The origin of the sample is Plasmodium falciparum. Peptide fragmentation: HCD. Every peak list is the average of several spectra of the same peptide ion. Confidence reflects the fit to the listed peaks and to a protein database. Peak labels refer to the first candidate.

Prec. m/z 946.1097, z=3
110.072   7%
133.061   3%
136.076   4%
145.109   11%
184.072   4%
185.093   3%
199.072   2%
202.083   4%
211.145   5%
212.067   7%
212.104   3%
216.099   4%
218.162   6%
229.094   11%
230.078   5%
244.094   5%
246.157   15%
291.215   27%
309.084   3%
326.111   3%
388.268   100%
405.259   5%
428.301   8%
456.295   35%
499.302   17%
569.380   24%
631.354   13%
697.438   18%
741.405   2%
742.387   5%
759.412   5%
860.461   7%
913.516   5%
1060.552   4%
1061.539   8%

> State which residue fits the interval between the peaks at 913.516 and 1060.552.
gap=147.036; residue=methionine (M) with oxidation; residue mass=147.035

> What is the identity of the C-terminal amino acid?
Lysine, written K.

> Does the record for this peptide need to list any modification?
Yes, list an iTRAQ 4-plex tag on the N-terminus, oxidation on M8 and an iTRAQ 4-plex tag on K22.

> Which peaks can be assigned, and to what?
291.215 → y1
388.268 → y2
631.354 → y4
759.412 → y5
860.461 → y6
1061.539 → y8
246.157 → b1
456.295 → b3
569.380 → b4
697.438 → b5
913.516 → b7
1060.552 → b8
499.302 → y3-H2O
741.405 → y5-H2O
742.387 → y5-NH3
218.162 → a1
428.301 → a3
184.072 → int. NS-H2O
202.083 → int. NS
211.145 → int. PI
216.099 → int. QS
229.094 → int. NN
230.078 → int. DN
244.094 → int. DQ
145.109 → cleaved tag

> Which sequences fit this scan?
[iTRAQ4plex]-TPIIQSEM[Oxidation]DNNDQENSTQNEPK[iTRAQ4plex]
Conf.: 0.99

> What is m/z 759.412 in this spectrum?
Peak m/z 759.412 -> y5: the last 5 residues (QNEPK), charge 1+.